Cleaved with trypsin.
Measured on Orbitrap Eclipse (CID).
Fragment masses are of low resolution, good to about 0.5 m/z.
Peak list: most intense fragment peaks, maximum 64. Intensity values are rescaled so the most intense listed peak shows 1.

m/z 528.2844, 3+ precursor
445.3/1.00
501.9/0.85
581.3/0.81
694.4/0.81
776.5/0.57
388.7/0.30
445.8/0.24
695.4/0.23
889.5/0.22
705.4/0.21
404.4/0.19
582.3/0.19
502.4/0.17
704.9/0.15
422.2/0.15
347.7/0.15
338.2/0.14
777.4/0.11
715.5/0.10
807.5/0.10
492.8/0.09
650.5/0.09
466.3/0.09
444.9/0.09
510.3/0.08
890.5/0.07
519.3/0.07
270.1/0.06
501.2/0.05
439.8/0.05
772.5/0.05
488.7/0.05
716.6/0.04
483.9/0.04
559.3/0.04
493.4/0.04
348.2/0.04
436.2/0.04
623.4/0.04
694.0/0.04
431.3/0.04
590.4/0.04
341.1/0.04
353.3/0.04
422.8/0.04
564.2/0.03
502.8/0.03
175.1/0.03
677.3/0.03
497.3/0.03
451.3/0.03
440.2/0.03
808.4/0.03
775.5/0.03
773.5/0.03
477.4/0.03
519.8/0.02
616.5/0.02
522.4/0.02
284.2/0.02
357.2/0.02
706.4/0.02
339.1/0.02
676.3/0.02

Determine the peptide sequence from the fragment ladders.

Precursor neutral mass is 1581.831 Da (m/z 528.2844, charge state 3+).

The y ladder begins at 19.018 (water plus a proton) and is read from the C-terminus:
y1 175.1: +156.1 = R
y2 338.2: +163.1 = Y
y3 466.3: +128.1 = Q
y4 581.3: +115.0 = D
y5 694.4: +113.1 = L/I
y6 807.5: +113.1 = L/I
Subtracting the last y ion from MH+: 775.3 = an unresolved gap

b series, read from the N-terminus, starting from a proton (1.007):
b2 477.4: +476.4 = a gap consistent with A + T, or D + G, after taking off the terminal +304.21
b3 590.4: +113.0 = L/I
b4 705.4: +115.0 = D
b5 776.5: +71.1 = A
b6 889.5: +113.0 = L/I

That gives <gap 476.4>LDALLDQYR; these steps do not settle the rest. Any L could be I.

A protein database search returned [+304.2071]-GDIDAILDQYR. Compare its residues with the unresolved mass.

476.4 Da is [+304.2071]-GD, whose residues add up to 476.256.
The peptide's calculated mass is 1581.832 Da.

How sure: 99%
Ions assigned:
m/z 445.3: b6 2+
m/z 501.9: b7 2+
m/z 581.3: y4
m/z 694.4: y5
m/z 776.5: b5
m/z 388.7: b5 2+
m/z 695.4: y5 isotope
m/z 889.5: b6
m/z 705.4: b4
m/z 404.4: y6 2+
m/z 582.3: y4 isotope
m/z 704.9: b10 2+
m/z 347.7: y5 2+
m/z 338.2: y2
m/z 777.4: b5 isotope
m/z 807.5: y6
m/z 492.8: b7-H2O 2+
m/z 466.3: y3
m/z 890.5: b6 isotope
m/z 439.8: y7 2+
m/z 559.3: b8 2+
m/z 623.4: b9 2+
m/z 590.4: b3
m/z 175.1: y1
m/z 497.3: y8 2+
m/z 808.4: y6 isotope
m/z 477.4: b2
m/z 706.4: b4 isotope
m/z 676.3: y5-H2O